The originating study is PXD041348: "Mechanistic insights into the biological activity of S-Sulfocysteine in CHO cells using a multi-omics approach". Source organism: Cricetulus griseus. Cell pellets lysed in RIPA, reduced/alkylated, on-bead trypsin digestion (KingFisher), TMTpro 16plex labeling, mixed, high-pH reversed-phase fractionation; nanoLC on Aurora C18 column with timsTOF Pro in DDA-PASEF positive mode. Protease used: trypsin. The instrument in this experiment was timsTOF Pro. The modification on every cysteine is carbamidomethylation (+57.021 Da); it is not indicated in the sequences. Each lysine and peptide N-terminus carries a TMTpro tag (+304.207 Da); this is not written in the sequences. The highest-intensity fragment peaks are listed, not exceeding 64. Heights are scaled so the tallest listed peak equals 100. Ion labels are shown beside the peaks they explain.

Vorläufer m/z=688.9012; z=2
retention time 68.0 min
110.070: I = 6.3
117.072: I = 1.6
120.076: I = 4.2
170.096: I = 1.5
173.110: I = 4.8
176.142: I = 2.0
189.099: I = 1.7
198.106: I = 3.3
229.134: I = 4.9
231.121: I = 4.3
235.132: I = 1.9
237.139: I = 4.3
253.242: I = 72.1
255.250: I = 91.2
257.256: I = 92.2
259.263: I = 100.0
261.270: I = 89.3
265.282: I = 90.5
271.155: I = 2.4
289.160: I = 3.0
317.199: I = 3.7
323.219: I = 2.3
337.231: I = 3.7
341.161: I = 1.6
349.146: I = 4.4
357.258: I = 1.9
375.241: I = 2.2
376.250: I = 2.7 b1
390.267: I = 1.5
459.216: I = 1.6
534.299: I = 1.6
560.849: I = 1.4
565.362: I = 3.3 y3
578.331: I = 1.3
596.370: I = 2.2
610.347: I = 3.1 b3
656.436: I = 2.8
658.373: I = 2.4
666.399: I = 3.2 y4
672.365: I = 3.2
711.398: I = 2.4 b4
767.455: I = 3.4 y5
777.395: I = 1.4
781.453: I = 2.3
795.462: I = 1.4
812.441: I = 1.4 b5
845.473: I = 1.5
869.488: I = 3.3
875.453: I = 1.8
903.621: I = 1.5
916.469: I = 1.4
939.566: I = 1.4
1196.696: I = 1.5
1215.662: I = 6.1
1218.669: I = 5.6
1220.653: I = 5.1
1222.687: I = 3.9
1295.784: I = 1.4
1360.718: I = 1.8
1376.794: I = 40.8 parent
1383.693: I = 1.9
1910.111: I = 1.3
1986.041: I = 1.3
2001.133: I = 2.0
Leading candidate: AFSTTGGK
Certainty: 90%
Not ruled out: none in contention
Mods: only the fixed ones
Calculated monoisotopic mass: 1375.7957 Da
Mass error: -5.7 ppm
Intensity explained: 8%
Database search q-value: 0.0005
From protein: Hamartin isoform X1 (Tsc1, A0A8C2MH74)
Taxon: Cricetulus griseus
Neutral mass: 1375.788 Da
Stretches of unproven order: F2-S3, G6-K8